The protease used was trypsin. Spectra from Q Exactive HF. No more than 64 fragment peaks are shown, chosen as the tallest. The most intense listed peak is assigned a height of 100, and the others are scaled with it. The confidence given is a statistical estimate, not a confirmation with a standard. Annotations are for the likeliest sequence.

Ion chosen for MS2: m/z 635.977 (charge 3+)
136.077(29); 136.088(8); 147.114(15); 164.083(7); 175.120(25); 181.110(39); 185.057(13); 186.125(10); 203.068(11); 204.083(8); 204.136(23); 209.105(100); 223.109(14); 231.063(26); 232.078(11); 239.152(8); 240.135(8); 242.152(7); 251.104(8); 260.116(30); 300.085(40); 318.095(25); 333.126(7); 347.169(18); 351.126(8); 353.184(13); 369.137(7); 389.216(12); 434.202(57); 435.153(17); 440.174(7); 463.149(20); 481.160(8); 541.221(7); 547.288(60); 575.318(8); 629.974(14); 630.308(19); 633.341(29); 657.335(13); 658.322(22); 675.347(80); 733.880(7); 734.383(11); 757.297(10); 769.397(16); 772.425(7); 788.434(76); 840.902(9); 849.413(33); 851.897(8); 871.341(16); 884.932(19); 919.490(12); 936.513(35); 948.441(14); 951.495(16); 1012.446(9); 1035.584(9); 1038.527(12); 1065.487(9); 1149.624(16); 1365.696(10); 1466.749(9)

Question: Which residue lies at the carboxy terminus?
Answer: Lysine, symbol K.

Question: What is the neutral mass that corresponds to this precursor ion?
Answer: 1904.909 Da, calculated as (m/z − 1.00728) × 3.

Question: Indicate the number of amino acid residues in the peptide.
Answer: Number of residues: 17.

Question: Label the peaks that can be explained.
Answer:
y1	147.114
a2	181.110
y2-H2O	186.125
AC(+57.02)-CO internal	204.083
y2	204.136
b2	209.105
AC(+57.02) internal	232.078
C(+57.02)AT internal	333.126
b3-H2O	351.126
b3	369.137
y4	389.216
b4	440.174
b5	541.221
y10^2+	575.318
prec-H2O^3+	629.974
prec-NH3^3+	630.308
y6	633.341
y13^2+	733.880
y13^2+ isotope	734.383
b7	757.297
y14^2+	769.397
y15-NH3^2+	840.902
y15^2+	849.413
b15^2+	851.897
b8	871.341
y16^2+	884.932
y8-NH3	919.490
y8	936.513
y9	1035.584
y10	1149.624
y12	1365.696
y13	1466.749

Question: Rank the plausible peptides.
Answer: HAC(+57.02)ATSENVFRPFGQGK
Confidence: confident

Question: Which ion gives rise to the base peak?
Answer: m/z 209.105 is assigned as b2, that is, the first 2 residues (HA), charge 1+.

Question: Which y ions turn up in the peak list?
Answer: y1, y2, y4, y6, y8, y9, y10, y12, y13, y14, y15 and y16.

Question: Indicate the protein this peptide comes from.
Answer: Putative vitellogenin-2 (A0A4D5RGL4, Ixodes scapularis), residues 234 to 250 (shared; other genes: 2).

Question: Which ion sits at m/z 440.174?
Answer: The peak at m/z 440.174 is assigned to b4, which represents the first 4 residues (HACA), charge 1+.